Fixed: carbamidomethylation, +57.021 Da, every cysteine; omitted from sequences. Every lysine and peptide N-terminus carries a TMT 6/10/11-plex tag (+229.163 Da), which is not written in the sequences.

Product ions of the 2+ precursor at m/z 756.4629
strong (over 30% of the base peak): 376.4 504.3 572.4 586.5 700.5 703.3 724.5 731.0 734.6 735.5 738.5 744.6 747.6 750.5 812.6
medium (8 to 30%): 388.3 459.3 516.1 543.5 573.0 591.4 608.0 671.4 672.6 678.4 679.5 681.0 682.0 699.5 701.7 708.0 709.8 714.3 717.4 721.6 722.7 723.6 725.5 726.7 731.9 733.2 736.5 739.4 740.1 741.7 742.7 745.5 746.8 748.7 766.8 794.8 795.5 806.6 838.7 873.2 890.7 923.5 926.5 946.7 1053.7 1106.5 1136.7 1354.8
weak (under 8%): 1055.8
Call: SAALQPEPIK
ID confidence: 99%
Modifications: only the fixed ones | Molecular formula: C63[13C]8H120N14[15N]2O19 | Theoretical neutral mass: 1510.9125 Da | Precursor mass error: -0.8 ppm | Intensity explained: 31% | Backbone bonds with an ion: 6 of 9 | Precursor neutral mass: 1510.911 Da
Assignments:
- 376.4: y1+
- 388.3: b2+
- 459.3: b3+
- 572.4: b4+
- 586.5: y3+
- 700.5: b5+
- 701.7: b5+ isotope
- 747.6: precursor-H2O++
- 795.5: y5-NH3+
- 812.6: y5+
- 926.5: b7+
- 1053.7: y7+
- 1136.7: b9+

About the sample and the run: The sample was sourced from Homo sapiens. The protein sample was treated with trypsin for digestion. How were the spectra acquired? On Orbitrap Fusion Lumos, using CID. Fragment masses are of low resolution, good to about 0.5 m/z.